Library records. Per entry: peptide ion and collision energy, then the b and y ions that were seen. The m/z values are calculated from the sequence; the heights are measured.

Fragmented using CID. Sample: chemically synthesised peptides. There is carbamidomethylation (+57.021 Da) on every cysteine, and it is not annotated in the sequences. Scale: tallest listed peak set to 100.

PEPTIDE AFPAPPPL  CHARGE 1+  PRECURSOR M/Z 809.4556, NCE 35
229.155 2 y2
326.207 10 y3
423.260 100 y4
484.255 2 b5
581.308 2 b6
591.350 43 y6
678.361 3 b7

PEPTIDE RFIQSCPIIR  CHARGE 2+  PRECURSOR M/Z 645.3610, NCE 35
288.203 9 y2
304.177 6 b2
316.679 8 b5++
329.689 2 y5++
373.205 2 y6++
396.695 3 b6++
401.287 3 y3
417.261 15 b3
437.234 2 y7++
445.221 5 b7++
498.340 30 y4
501.763 4 b8++
545.319 21 b4
558.305 3 b9++
567.310 2 y9++
632.352 12 b5
658.370 13 y5
745.403 30 y6
792.382 100 b6
873.461 32 y7
889.435 3 b7
986.545 63 y8
1002.519 73 b8
1115.603 81 b9
1133.614 72 y9

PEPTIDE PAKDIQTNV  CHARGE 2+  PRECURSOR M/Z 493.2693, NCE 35
169.097 7 b2
232.129 16 y2
297.192 11 b3
327.184 4 b6++
333.177 25 y3
377.708 9 b7++
412.219 46 b4
434.730 100 b8++
444.743 21 y8++
461.235 57 y4
525.303 36 b5
574.320 7 y5
653.362 57 b6
689.346 2 y6
754.409 34 b7
817.441 20 y7
868.452 11 b8
888.479 9 y8

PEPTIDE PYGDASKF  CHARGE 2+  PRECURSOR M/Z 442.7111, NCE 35
166.086 24 y1
226.629 7 y4++
261.123 100 b2
294.181 7 y2
312.653 3 y6++
318.145 5 b3
360.172 8 b7++
381.213 4 y3
394.185 16 y7++
433.172 73 b4
452.250 15 y4
504.209 5 b5
567.277 5 y5
591.241 25 b6
624.299 87 y6
719.336 28 b7
787.362 25 y7

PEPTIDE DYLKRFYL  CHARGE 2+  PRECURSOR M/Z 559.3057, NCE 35
279.098 22 b2
295.165 6 y2
363.719 6 y5++
392.182 4 b3
412.227 2 b6++
420.261 37 y6++
442.234 1 y3
493.758 16 b7++
501.792 100 y7++
598.335 23 y4
676.378 5 b5
726.430 40 y5
823.446 6 b6
839.514 22 y6
986.509 2 b7